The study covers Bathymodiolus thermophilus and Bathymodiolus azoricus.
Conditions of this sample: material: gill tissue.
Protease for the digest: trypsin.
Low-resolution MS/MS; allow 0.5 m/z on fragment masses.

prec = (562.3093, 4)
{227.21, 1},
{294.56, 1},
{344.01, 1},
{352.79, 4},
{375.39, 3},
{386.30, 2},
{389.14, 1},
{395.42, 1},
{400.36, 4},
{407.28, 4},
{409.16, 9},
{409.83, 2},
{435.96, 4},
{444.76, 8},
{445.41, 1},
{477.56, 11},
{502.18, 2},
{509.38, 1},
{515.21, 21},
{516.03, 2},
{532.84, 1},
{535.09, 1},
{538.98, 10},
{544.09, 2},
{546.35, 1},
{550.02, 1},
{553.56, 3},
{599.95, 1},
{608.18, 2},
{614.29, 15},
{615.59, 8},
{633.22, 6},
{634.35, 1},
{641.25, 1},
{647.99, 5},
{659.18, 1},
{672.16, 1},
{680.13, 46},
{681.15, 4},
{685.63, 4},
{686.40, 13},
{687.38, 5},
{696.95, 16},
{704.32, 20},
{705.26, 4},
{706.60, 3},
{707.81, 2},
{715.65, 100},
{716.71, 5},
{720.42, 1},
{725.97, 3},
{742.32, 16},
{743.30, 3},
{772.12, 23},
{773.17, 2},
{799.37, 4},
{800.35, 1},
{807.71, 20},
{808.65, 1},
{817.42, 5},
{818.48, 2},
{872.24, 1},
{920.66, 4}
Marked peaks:
407.28,b4+
409.16,b8++
444.76,b9++
477.56,y13+++
515.21,y14+++
538.98,y15+++
615.59,y11++
633.22,b6+
634.35,b6+ isotope
680.13,y12++
686.40,b7-H2O+
687.38,b7-H2O+ isotope
696.95,y19+++
704.32,b7+
705.26,b7+ isotope
715.65,y13++
725.97,y20+++
772.12,y14++
799.37,b8-H2O+
800.35,b8-H2O+ isotope
807.71,y15++
817.42,b8+
818.48,b8+ isotope
920.66,y17++
Suggested sequence: ASFTPEALAENIVALMEALKK
Conf.: firm, 99%
Calculated monoisotopic mass: 2245.2028 Da; Precursor error: +2.4 ppm; Bond coverage: 8 of 20; Neutral mass: 2245.208 Da; Order not fixed by the main ion series: F3-T4, P5-E6, N11-K21